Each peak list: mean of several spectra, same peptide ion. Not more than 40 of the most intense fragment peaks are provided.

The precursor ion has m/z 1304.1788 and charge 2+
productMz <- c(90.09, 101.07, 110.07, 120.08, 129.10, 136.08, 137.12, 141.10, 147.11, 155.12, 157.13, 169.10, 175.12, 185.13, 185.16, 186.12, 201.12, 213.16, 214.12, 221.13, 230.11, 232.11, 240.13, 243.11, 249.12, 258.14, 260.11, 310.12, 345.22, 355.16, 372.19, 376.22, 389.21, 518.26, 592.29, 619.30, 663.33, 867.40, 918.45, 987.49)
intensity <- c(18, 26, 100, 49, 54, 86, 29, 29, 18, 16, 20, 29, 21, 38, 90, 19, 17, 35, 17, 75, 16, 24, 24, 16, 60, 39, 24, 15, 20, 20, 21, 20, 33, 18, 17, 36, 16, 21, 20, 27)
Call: LVYEHTAK[Label:13C(6)15N(2)]GDVAALNVDALTENQK (0.90)
Molecular formula: C107[13C]6H183N29[15N]2O39
Monoisotopic mass: 2606.3431 Da
Backbone bonds with an ion: 7 of 23
From protein: Leucine--tRNA ligase (leuS, P07813)
Residues: 676-699
Order taken from the database: L1-V2, E4-V16, D17-L19, N22-Q23
Assignments:
110.07  imm H
185.16  a(2)+
136.08  imm Y
129.10  y(1)-H2O+
258.14  y(2)-NH3+
185.13  AL internal
619.30  y(5)+
213.16  b(2)+
389.21  y(3)+
101.07  imm Q
372.19  y(3)-NH3+
157.13  AL-CO internal
918.45  y(8)+
376.22  b(3)+
186.12  NV-CO internal
147.11  y(1)+
518.26  y(4)+
214.12  NV internal
243.11  NQ internal

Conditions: The sample material stems from Escherichia coli. The experiment used HCD for fragmentation.